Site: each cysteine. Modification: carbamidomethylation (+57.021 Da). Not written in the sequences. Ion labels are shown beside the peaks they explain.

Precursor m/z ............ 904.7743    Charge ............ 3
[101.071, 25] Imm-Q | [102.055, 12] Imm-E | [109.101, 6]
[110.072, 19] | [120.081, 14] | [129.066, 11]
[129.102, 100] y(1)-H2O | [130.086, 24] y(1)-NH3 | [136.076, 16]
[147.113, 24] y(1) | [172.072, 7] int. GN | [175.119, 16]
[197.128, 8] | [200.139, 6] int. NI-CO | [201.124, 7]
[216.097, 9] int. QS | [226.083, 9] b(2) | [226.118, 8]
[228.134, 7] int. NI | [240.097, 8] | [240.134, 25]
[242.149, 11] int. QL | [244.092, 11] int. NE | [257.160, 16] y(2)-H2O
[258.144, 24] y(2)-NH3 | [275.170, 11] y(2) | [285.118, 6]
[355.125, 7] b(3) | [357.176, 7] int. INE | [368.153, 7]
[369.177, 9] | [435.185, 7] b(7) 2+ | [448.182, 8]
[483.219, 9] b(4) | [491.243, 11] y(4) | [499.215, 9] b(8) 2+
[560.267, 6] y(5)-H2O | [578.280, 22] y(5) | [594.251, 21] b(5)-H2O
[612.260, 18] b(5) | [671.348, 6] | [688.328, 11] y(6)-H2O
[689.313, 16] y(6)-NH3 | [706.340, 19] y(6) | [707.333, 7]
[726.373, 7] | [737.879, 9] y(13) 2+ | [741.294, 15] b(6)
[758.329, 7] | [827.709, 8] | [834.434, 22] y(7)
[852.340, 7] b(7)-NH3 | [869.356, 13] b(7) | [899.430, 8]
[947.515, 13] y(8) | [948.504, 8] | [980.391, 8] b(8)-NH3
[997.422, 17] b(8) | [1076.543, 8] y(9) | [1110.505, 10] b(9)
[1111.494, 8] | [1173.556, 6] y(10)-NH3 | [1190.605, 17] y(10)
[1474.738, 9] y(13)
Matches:
* (-17.03)-QNEKEEQQLQGNINELKQSSEQK (0.99)
Chemical formula: C111H182N34O45
Matched intensity: 73%
Bonds covered: 18 of 22
Protein: Early endosome antigen 1 (EEA1, Q15075)
Neutral mass: 2711.301 Da
Order not fixed by the main ion series: Q1-N2, G11-I13, S20-E21

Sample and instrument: The sample under study is from Homo sapiens. Sample details: strain: ZR-75-1; material: cultured breast cancer cells; health: breast carcinoma cell line; method: label-free LC-MS/MS, Q Exactive. Enzymatic digestion was performed using trypsin. Acquired with HCD fragmentation.